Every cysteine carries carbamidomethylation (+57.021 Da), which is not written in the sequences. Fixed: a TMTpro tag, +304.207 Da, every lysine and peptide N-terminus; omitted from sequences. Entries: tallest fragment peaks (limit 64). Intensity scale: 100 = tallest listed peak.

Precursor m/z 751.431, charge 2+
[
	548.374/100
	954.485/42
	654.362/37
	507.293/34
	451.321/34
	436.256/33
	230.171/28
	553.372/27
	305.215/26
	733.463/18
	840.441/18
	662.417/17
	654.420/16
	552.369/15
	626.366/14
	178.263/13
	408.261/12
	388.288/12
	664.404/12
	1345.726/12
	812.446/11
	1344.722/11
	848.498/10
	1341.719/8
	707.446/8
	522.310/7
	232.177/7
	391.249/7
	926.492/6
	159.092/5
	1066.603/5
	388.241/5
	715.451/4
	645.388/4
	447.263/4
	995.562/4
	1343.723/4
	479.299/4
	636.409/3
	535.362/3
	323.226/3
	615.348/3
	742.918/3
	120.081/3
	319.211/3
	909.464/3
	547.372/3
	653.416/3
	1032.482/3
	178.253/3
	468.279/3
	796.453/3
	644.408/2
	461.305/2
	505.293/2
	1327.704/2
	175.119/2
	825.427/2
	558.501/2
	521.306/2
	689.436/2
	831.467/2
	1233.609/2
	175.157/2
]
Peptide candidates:
  MAFWNPK | high
Chemical formula: C59[13C]14H110N12[15N]4O15S; Share of listed intensity explained: 61%; Cleavages seen: 6 of 6; Observed mass: 1500.847 Da; Residues the ladder does not order: none
Peak labels:
120.08	imm. F
159.09	imm. W
305.22	tag ion
408.26	a1
436.26	b1
451.32	y1
479.30	a2
507.29	b2
548.37	y2
626.37	a3
644.41	y3-H2O
645.39	y3-NH3
654.36	b3
662.42	y3
742.92	parent-NH3 2+
812.45	a4
831.47	y4-NH3
840.44	b4
848.50	y4
926.49	a5
954.49	b5
995.56	y5
1066.60	y6

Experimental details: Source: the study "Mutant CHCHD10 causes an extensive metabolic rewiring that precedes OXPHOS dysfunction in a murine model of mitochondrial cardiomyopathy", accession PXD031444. Derived from Mus musculus. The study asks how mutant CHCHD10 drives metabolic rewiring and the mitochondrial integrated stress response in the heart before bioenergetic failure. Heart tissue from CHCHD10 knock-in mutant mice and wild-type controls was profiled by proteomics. Experimental condition: material: heart. The proteins had been digested by trypsin. Precursors were fragmented using HCD; instrument: Orbitrap Fusion Lumos.